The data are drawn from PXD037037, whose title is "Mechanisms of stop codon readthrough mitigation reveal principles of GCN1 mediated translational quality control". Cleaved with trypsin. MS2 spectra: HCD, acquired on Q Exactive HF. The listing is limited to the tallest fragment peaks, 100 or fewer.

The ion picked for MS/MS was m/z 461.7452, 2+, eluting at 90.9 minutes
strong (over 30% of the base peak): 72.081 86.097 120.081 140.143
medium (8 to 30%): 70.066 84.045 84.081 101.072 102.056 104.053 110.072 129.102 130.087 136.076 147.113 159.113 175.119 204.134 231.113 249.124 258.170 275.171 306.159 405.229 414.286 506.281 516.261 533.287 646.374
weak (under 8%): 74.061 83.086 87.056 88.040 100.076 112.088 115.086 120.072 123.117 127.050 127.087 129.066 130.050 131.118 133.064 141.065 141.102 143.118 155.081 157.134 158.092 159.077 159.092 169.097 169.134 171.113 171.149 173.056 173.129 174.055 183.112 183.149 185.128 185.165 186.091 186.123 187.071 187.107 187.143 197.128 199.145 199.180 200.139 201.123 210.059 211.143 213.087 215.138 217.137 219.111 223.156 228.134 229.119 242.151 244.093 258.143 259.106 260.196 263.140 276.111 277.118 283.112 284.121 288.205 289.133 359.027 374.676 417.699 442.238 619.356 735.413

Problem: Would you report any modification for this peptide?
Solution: No, nothing to report.

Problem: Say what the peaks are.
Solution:
m/z 72.081: imm V
m/z 84.045: imm E-H2O
m/z 86.097: imm L/I
m/z 101.072: imm Q
m/z 102.056: a1
m/z 104.053: imm M
m/z 112.088: imm R-NH3
m/z 120.081: imm F
m/z 158.092: y1-NH3
m/z 175.119: y1
m/z 249.124: a2
m/z 259.106: b2-H2O
m/z 277.118: b2
m/z 289.133: y2-NH3
m/z 306.159: y2
m/z 405.229: y3
m/z 516.261: y4-NH3
m/z 533.287: y4
m/z 646.374: y5

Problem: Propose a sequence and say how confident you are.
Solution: EFLQVMR (probable)